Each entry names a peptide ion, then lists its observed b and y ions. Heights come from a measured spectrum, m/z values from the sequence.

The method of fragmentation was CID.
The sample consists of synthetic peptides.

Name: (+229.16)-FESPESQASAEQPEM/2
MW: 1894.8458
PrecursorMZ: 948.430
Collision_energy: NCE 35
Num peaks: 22
376.154 47 y3
377.239 3 b1
504.212 17 y4
506.281 4 b2
593.313 5 b3
633.255 9 y5
704.292 5 y6
791.324 11 y7
819.409 6 b5
862.361 6 y8
906.441 3 b6
990.420 2 y9
1034.499 8 b7
1077.452 4 y10
1105.536 15 b8
1192.568 11 b9
1263.605 34 b10
1303.547 4 y12
1390.579 2 y13
1392.648 53 b11
1519.622 4 y14
1520.707 100 b12

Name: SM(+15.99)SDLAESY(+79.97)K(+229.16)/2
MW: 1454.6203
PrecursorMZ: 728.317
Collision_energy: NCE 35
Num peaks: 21
235.075 5 b2
322.107 3 b3
376.276 28 y1
437.134 15 b4
453.712 2 y5++
510.254 2 y6++
550.218 21 b5
567.768 2 y7++
611.284 13 y8++
619.305 33 y2
621.255 30 b6
684.801 11 y9++
706.337 100 y3
750.297 21 b7
835.380 25 y4
837.329 12 b8
906.417 84 y5
1019.501 21 y6
1080.359 7 b9
1134.528 9 y7
1221.560 16 y8

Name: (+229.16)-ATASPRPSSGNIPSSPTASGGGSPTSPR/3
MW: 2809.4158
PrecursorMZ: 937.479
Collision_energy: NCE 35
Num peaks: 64
272.172 3 y2
301.207 10 b1
359.204 1 y3
402.255 3 b2
407.243 12 b6++
408.204 3 y9++
451.720 1 y10++
473.292 11 b3
487.239 1 y11++
537.762 4 y12++
557.304 25 y5
560.324 24 b4
571.312 3 b10++
586.289 6 y13++
628.333 100 b11++
629.805 12 y14++
644.336 6 y6
657.377 4 b5
684.875 94 b12++
701.358 8 y7
721.847 28 y16++
733.402 15 b13++
758.379 14 y8
776.918 35 b14++
813.478 8 b6
815.401 42 y9
820.434 65 b15++
835.411 3 y18++
863.921 7 y19++
868.960 6 b16++
902.433 51 y10
910.531 8 b7
919.484 17 b17++
955.003 18 b18++
973.470 28 y11
997.563 3 b8
998.518 25 b19++
999.480 3 y22++
1027.029 4 b20++
1055.540 10 b21++
1074.517 15 y12
1077.530 3 y23++
1084.595 25 b9
1126.057 33 y24++
1127.567 42 b23++
1141.616 4 b10
1169.573 31 y25++
1171.570 85 y13
1205.091 21 y26++
1226.617 8 b25++
1255.659 92 b11
1258.602 18 y14
1270.133 12 b26++
1318.659 15 b27++
1345.634 17 y15
1368.743 50 b12
1442.687 94 y16
1552.828 6 b14
1555.771 3 y17
1639.860 15 b15
1726.835 3 y19
1837.961 1 b17
1996.030 1 b19
1997.952 3 y22

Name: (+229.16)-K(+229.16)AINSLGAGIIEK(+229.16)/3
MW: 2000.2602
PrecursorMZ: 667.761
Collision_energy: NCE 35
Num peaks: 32
329.736 5 b2++
376.276 20 y1
386.278 7 b3++
443.300 9 b4++
486.816 34 b5++
505.318 42 y2
515.329 1 y8++
543.358 43 b6++
571.869 4 b7++
587.428 2 b1
607.387 48 b8++
615.866 3 y10++
618.402 77 y3
635.898 100 b9++
692.440 59 b10++
731.486 14 y4
748.982 38 b11++
771.549 2 b3
788.508 36 y5
813.503 13 b12++
859.545 9 y6
885.592 3 b4
916.567 27 y7
972.624 1 b5
1029.651 3 y8
1085.708 4 b6
1116.683 3 y9
1142.730 2 b7
1213.767 2 b8
1230.725 3 y10
1270.788 2 b9
1383.872 1 b10

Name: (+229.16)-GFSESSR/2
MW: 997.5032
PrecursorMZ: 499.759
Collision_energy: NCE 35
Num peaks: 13
175.119 20 y1
262.151 4 y2
283.132 1 y5++
287.192 7 b1
349.183 61 y3
434.260 14 b2
478.226 28 y4
521.292 17 b3
565.258 9 y5
650.335 100 b4
712.326 7 y6
737.367 36 b5
824.399 36 b6

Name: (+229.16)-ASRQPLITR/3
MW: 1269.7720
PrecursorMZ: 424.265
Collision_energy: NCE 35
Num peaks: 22
175.119 45 y1
195.129 1 y3++
251.671 14 y4++
272.674 100 b3++
276.167 18 y2
300.197 21 y5++
301.207 14 b1
336.703 41 b4++
364.227 7 y6++
385.230 21 b5++
388.239 25 b2
389.251 63 y3
442.277 57 y7++
485.793 17 y8++
498.314 77 b7++
502.335 35 y4
544.340 22 b3
548.837 64 b8++
599.388 98 y5
672.399 4 b4
727.446 25 y6
882.536 2 b6

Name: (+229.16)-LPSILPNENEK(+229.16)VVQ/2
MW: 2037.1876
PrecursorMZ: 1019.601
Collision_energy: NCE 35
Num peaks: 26
343.254 27 b1
527.339 13 b3
594.825 2 y8++
640.423 35 b4
643.351 5 y9++
699.893 3 y10++
702.471 13 y4
753.507 56 b5
799.951 2 y12++
831.514 4 y5
847.498 40 b11++
848.478 28 y13++
897.032 74 b12++
945.557 15 y6
946.567 99 b13++
964.603 2 b7
1074.599 4 y7
1093.646 6 b8
1188.642 3 y8
1207.688 3 b9
1285.695 100 y9
1336.731 8 b10
1398.779 26 y10
1511.863 3 y11
1598.895 3 y12
1695.948 59 y13

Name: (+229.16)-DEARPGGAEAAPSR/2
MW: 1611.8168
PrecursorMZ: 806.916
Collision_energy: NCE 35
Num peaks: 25
345.197 9 b1
359.204 3 y3
430.241 2 y4
456.730 2 y10++
474.240 8 b2
501.278 23 y5
534.781 1 y11++
545.277 2 b3
556.780 3 b9++
570.299 30 y12++
592.299 2 b10++
627.817 5 b11++
634.821 100 y13++
676.344 1 b12++
701.358 13 y7
719.860 7 b13++
758.379 2 y8
912.453 29 y10
983.511 2 b8
1112.553 20 b9
1139.592 6 y12
1183.590 2 b10
1254.628 8 b11
1268.634 2 y13
1438.712 4 b13

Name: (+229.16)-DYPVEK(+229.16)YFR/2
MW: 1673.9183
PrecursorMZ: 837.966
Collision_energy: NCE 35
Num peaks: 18
345.197 16 b1
421.758 1 y4++
508.260 10 b2
584.340 6 y7++
595.845 2 b6++
605.313 2 b3
665.871 100 y8++
677.376 2 b7++
704.382 6 b4
750.911 5 b8++
842.509 5 y4
971.551 4 y5
1070.620 1 y6
1167.672 18 y7
1190.682 1 b6
1330.736 12 y8
1353.745 2 b7
1500.814 3 b8

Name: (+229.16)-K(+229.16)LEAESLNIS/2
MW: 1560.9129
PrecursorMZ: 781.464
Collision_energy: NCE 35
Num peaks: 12
515.321 9 b5++
558.837 12 b6++
587.428 2 b1
615.379 11 b7++
672.400 100 b8++
728.942 35 b9++
829.555 3 b3
900.592 1 b4
1029.635 3 b5
1116.667 2 b6
1229.751 3 b7
1343.793 1 b8

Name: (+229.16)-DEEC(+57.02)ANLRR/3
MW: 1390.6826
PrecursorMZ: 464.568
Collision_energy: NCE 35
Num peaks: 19
175.119 23 y1
222.656 5 y3++
279.677 4 y4++
315.196 12 y5++
331.220 4 y2
345.197 23 b1
395.211 100 y6++
444.304 84 y3
459.732 31 y7++
474.240 29 b2
524.254 49 y8++
558.347 6 y4
603.282 49 b3
609.293 78 b8++
629.384 4 y5
763.313 7 b4
834.350 3 b5
948.393 2 b6
1061.477 1 b7